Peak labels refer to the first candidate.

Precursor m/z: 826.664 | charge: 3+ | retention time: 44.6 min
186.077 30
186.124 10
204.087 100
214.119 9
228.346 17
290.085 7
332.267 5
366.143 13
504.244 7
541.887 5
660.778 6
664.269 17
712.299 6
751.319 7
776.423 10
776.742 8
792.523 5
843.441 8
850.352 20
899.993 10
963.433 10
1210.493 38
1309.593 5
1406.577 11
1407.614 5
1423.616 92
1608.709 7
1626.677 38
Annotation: 186.08 -> ox HexNAc-H2O | 186.12 -> a2 | 204.09 -> ox HexNAc | 214.12 -> b2 | 366.14 -> ox HexHexNAc | 504.24 -> y4 | 664.27 -> y5 | 712.30 -> Y0++ | 850.35 -> y6 | 963.43 -> y7 | 1210.49 -> y9 | 1423.62 -> Y0 | 1626.68 -> Y1
Best candidate: N[Glycan:HexNAc2Hex4]VSC[Carbamidomethyl]LWC[Carbamidomethyl]NENK (confidence 90%)
Modifications: an N-glycan of composition HexNAc2Hex4 on N1, carbamidomethylation on C4 and carbamidomethylation on C7; Chemical formula: C98H156N20O50S2; Calculated monoisotopic mass: 2476.9721 Da; Share of listed intensity explained: 77%; Bonds covered: 5 of 10; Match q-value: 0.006; From protein: Pituitary tumor-transforming gene 1 protein-interacting protein (Pttg1ip, Q8R143); Protein positions: 51-61; Precursor neutral mass: 2476.970 Da; Order taken from the database: N1-V2, S3-C4, N8-K11

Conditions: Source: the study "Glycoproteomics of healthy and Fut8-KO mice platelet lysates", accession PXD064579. Organism: Mus musculus. The sample: material: platelet lysate; extract: HILIC glycopeptide enrichment of tryptic peptides. Digest: trypsin. Instrument: Orbitrap Exploris 480 (fragmentation by HCD).